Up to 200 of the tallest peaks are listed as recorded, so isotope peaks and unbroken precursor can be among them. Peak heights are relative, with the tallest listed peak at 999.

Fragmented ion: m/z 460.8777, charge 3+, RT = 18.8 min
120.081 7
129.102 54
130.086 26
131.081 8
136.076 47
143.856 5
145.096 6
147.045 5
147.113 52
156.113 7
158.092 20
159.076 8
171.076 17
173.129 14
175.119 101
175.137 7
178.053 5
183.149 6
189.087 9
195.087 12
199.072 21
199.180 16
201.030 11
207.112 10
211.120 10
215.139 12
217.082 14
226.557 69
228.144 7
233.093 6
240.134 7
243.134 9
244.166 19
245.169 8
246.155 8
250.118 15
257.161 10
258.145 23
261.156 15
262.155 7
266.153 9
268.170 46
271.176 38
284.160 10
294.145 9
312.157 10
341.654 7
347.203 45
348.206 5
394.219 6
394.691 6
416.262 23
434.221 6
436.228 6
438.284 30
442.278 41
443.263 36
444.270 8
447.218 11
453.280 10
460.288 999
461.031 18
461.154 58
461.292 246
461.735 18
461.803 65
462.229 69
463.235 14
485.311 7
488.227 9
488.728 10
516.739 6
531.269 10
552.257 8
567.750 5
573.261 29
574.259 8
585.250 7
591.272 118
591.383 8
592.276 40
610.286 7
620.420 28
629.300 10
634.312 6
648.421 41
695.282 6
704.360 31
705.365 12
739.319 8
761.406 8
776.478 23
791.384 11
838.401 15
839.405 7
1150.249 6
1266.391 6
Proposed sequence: NYAGHVEYGEGGK (high)
Mods: none
Theoretical neutral mass: 1379.6106 Da
Matched intensity: 10%
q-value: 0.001
Protein: Dipeptidase PepV (CBS1_03645, A0ABX5QR39)
Identified fragments:
129.102 → y1-H2O
130.086 → y1-NH3
131.081 → y3++
136.076 → Imm-Y
147.113 → y1
250.118 → a2
261.156 → y3
447.218 → y5
488.227 → y9++
488.728 → y9++ isotope
516.739 → y10++
552.257 → y11++
610.286 → y6
739.319 → y7
838.401 → y8
839.405 → y8 isotope

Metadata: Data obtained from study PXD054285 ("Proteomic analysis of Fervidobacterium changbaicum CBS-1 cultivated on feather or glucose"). The sample comes from Fervidobacterium changbaicum. The sample: strain: CBS-1; genome: CP026721. Digestion: trypsin. The data come from Orbitrap Exploris 480.